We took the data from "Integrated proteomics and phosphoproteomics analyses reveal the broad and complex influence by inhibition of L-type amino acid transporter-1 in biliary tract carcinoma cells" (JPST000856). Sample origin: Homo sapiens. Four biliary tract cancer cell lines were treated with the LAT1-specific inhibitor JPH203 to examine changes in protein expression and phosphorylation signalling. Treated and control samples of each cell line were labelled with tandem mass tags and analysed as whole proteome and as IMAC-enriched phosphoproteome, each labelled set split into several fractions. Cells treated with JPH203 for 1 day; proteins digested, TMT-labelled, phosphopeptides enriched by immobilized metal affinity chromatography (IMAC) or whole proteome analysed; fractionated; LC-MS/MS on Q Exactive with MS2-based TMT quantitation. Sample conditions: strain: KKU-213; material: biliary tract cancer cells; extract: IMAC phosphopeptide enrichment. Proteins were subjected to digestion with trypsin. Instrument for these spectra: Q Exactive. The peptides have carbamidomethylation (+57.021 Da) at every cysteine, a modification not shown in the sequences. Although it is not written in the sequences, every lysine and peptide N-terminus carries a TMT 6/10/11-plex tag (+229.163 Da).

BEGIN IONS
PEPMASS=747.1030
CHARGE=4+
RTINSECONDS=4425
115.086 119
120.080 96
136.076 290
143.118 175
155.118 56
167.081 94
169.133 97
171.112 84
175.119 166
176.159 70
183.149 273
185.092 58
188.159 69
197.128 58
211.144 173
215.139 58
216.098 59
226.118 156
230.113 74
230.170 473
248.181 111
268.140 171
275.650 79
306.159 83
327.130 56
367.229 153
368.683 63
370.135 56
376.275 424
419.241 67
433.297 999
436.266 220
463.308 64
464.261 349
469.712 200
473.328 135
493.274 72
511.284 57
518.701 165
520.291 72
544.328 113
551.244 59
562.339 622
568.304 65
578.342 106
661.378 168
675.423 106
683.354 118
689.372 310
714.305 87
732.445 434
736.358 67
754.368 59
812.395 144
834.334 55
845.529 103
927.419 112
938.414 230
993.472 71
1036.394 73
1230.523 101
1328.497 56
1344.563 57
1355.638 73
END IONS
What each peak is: Y immonium at 136.076 | int(LG-CO) at 143.118 | int(LG) at 171.112 | int(PL-CO) at 183.149 | int(PL) at 211.144 | int(NT) at 216.098 | int(TQ) at 230.113 | whole tag at 230.170 | b4-H3PO4^2+ at 275.650 | b1 at 367.229 | b6-H3PO4^2+ at 368.683 | y1 at 376.275 | y2 at 433.297 | b8-H3PO4^2+ at 469.712 | b3-H3PO4 at 493.274 | b8^2+ at 518.701 | y3-H2O at 544.328 | b9-H3PO4^2+ at 551.244 | y3 at 562.339 | y4 at 675.423 | y5 at 732.445 | b6-H3PO4 at 736.358 | b6 at 834.334 | y6 at 845.529 | b8-H3PO4 at 938.414 | b8 at 1036.394 | b10-H3PO4 at 1230.523 | b10 at 1328.497 | b11-H3PO4 at 1344.563
Suggested sequence: HGS[+79.9663]GADSDYENTQSGDPLLGLEGK
Conf.: leaning, 70%
Next best: HGSGADS[+79.9663]DYENTQSGDPLLGLEGK (doubtful, 30%)
Too few site-determining ions to place the modification firmly.
Protein: ARF GTPase-activating protein GIT1 (GIT1, Q9Y2X7); Residues: 590-613; Organism: Homo sapiens; Neutral mass: 2984.383 Da